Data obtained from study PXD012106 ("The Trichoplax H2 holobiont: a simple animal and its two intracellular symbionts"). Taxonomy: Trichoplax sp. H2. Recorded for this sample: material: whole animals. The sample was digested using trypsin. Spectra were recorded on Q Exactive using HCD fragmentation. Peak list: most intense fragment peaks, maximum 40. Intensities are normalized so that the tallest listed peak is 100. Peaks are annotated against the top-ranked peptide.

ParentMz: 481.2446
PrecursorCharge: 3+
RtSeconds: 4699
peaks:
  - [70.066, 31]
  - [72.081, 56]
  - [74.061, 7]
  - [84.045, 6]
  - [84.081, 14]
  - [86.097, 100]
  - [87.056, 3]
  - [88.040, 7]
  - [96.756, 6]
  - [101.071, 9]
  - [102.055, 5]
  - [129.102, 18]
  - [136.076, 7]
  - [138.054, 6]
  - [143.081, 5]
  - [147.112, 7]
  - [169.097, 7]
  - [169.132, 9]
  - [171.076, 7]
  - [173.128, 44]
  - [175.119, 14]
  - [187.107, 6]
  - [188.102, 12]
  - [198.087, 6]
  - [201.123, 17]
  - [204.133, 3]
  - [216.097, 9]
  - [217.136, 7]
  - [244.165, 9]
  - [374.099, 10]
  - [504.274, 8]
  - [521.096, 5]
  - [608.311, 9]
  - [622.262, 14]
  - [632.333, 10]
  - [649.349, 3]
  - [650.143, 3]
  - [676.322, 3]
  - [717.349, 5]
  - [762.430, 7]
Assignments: 147.112 = y1 | 74.061 = y1++ | 204.133 = y2 | 622.262 = y7 | 608.311 = b6 | 129.102 = y1-H2O | 187.107 = y2-NH3 | 72.081 = imm. V | 84.045 = imm. Q-NH3 | 84.081 = imm. K-NH3 | 86.097 = imm. L/I | 101.071 = imm. Q
Leading candidate: HGQTLALVGGSGC[+57.0215]GK - high
Formula: C59H100N20O20S
Share of listed intensity explained: 48%
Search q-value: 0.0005
Source protein: Uncharacterized protein (TRIADDRAFT_54423, B3RRZ8)
Residues whose order the peaks leave open: H1-A6, L7-V8, G9-C13